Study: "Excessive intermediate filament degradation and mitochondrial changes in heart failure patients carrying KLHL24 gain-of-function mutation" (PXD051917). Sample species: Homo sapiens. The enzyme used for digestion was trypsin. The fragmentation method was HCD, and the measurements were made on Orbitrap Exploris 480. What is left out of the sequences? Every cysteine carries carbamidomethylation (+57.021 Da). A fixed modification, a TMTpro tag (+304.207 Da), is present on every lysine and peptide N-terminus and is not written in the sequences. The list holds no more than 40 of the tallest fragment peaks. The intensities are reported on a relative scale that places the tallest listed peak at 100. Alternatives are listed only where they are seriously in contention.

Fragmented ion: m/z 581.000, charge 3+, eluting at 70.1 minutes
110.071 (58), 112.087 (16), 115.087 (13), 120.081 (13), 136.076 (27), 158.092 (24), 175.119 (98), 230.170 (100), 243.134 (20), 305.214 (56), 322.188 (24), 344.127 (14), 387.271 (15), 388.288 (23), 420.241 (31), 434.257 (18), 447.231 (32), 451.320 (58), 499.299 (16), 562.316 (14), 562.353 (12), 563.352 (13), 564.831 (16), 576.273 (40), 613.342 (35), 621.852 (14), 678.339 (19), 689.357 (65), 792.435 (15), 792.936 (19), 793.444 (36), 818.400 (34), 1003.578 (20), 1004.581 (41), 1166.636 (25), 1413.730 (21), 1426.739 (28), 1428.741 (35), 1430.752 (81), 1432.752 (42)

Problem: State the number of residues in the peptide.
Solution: Peptide length = 9 residues.

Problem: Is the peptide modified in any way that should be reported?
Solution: No, none to report.

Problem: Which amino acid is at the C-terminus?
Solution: Residue: arginine (R).

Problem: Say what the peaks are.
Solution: 175.119 is y1 | 499.299 is y4 | 613.342 is y5 | 420.241 is b1 | 564.831 is b4++ | 621.852 is b5++ | 158.092 is y1-NH3 | 112.087 is immonium R-NH3 | 120.081 is immonium F | 305.214 is tag ion

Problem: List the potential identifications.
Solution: DFKENPNLR, confident

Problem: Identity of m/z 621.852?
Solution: The peak at m/z 621.852 comes from b5++, that is, the first 5 residues (DFKEN), charge 2+.

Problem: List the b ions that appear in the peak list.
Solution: b1, b4 and b5.

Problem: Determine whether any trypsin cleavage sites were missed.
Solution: 1 missed, following K3.